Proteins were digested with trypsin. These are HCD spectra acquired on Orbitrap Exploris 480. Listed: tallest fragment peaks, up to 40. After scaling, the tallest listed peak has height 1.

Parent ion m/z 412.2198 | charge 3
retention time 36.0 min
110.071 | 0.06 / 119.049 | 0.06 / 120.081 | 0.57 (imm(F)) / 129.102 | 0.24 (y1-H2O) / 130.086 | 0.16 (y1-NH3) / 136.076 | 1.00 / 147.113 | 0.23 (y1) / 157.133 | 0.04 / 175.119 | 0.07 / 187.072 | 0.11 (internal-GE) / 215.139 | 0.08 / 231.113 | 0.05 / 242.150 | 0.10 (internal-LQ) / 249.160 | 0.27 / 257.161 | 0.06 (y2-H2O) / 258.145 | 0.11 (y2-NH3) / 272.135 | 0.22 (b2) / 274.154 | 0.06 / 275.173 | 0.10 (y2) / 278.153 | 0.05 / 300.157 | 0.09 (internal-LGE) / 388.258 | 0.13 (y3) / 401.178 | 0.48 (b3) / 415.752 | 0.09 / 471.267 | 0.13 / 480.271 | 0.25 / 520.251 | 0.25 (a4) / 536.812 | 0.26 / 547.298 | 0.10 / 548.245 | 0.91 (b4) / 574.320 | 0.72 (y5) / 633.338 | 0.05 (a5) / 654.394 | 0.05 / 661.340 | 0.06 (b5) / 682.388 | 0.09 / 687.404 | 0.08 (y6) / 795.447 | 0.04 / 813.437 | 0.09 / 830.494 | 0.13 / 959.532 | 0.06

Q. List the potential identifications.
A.
- RN(+0.98)EFLGELQK (99%)

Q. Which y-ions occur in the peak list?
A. y1, y2, y3, y5 and y6.

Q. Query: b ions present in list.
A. b2, b3, b4 and b5.